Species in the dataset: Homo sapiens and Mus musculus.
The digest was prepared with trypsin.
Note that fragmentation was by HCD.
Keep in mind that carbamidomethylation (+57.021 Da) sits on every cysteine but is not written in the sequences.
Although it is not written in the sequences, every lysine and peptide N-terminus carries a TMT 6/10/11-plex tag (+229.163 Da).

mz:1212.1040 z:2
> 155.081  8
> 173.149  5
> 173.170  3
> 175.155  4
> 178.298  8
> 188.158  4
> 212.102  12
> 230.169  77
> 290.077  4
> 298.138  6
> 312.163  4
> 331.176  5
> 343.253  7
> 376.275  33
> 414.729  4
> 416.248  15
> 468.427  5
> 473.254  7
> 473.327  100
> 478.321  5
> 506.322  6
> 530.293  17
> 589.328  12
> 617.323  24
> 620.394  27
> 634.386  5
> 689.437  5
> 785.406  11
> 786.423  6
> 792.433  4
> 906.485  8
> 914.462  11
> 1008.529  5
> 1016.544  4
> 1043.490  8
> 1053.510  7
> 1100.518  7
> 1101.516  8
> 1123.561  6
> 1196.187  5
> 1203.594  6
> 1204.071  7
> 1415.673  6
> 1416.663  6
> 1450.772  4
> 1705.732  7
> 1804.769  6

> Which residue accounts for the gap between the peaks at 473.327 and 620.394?
A difference of 147.067 is observed; it matches phenylalanine (F), residue mass 147.068.

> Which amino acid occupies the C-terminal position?
Lysine (K)

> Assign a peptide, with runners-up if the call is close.
1. WNSPAEEGLSDCEVFPK: 0.99

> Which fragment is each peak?
| m/z | ion |
|---|---|
| 230.169 | intact tag |
| 290.077 | int(CE) |
| 298.138 | int(PAE) |
| 376.275 | y1 |
| 416.248 | b1 |
| 473.327 | y2 |
| 530.293 | b2 |
| 589.328 | a3 |
| 617.323 | b3 |
| 620.394 | y3 |
| 785.406 | b5 |
| 914.462 | b6 |
| 1008.529 | y6 |
| 1043.490 | b7 |
| 1100.518 | b8 |
| 1101.516 | b8+i |
| 1123.561 | y7 |
| 1203.594 | precursor-NH3^2 |

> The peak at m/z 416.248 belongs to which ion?
Ion b1 is the peak at m/z 416.248: the first residue (W), charge 1+.

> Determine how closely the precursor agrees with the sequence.
Theoretical m/z = 1212.1013, thus error = +2.2 ppm.